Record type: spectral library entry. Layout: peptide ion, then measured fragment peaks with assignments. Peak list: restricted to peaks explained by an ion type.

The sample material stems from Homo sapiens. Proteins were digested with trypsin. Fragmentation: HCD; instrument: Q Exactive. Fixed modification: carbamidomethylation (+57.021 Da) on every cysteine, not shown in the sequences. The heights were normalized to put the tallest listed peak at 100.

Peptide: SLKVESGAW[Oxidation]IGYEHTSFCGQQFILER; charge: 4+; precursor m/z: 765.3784
* 129.066 / 15 "internal GA"
* 133.043 / 18 "Imm-C(cam)"
* 136.076 / 100 "Imm-Y"
* 159.092 / 60 "Imm-W"
* 173.129 / 33 "a2"
* 175.119 / 55 "y1"
* 186.088 / 10 "internal GQ"
* 201.124 / 32 "b2"
* 215.139 / 16 "internal LE-CO"
* 229.120 / 9 "internal VE"
* 243.135 / 11 "internal LE"
* 304.163 / 24 "y2"
* 394.229 / 8 "y6-H2O++"
* 417.246 / 57 "y3"
* 428.287 / 18 "b4"
* 487.197 / 9 "internal GYEH"
* 487.755 / 9 "b9++"
* 530.331 / 62 "y4"
* 557.330 / 9 "b5"
* 677.401 / 86 "y5"
* 701.381 / 11 "b7"
* 754.401 / 13 "b8-H2O"
* 772.423 / 46 "b8"
* 788.427 / 12 "y6-NH3"
* 805.466 / 51 "y6"
* 881.428 / 10 "b16++"
* 956.484 / 14 "b9-H2O"
* 973.508 / 11 "y8-NH3"
* 974.495 / 31 "b9"
* 986.449 / 21 "y16++"
* 990.543 / 17 "y8"
* 1034.501 / 13 "y17-NH3++"
* 1127.522 / 9 "b20++"
* 1150.573 / 10 "y9"
* 1384.678 / 10 "y11"
* 1485.728 / 9 "y12"
P(correct): 0.90